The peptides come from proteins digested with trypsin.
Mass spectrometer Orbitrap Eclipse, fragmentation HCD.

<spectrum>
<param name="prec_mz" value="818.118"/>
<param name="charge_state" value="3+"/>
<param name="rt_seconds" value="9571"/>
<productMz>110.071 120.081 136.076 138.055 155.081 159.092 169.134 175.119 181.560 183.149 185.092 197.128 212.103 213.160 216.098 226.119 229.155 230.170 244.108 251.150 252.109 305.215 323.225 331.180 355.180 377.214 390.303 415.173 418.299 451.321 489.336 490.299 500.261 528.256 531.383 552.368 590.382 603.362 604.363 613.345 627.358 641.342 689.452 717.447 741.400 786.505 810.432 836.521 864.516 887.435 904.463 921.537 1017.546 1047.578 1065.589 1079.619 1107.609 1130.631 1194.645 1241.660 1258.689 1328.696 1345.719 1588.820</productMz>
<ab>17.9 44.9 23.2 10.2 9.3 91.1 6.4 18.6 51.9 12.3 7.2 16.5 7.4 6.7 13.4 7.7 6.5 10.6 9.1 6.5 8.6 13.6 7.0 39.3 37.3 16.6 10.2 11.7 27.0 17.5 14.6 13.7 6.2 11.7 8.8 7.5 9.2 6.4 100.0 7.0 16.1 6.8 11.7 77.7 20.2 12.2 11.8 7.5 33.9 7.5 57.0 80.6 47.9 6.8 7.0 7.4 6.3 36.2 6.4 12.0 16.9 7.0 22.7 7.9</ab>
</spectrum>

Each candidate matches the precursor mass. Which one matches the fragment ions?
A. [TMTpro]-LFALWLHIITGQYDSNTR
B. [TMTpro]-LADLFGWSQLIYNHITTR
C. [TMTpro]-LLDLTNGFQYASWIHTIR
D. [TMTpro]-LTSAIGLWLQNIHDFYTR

B: [TMTpro]-LADLFGWSQLIYNHITTR.

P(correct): 99%
Interpreted peaks: 110.071 imm(H) | 120.081 imm(F) | 136.076 imm(Y) | 159.092 imm(W) | 175.119 y1 | 216.098 internal SQ | 244.108 internal GW | 251.150 internal HI | 252.109 internal NH | 305.215 cleaved tag | 377.214 y3 | 390.303 a1 | 415.173 internal YNH | 418.299 b1 | 489.336 b2 | 490.299 y4 | 528.256 internal IYNH | 604.363 b3 | 627.358 y5 | 689.452 a4 | 717.447 b4 | 741.400 y6 | 836.521 a5 | 864.516 b5 | 887.435 y7-17 | 904.463 y7 | 921.537 b6 | 1017.546 y8 | 1079.619 a7 | 1107.609 b7 | 1130.631 y9 | 1194.645 b8 | 1241.660 y10-17 | 1258.689 y10 | 1328.696 y11-17 | 1345.719 y11 | 1588.820 y13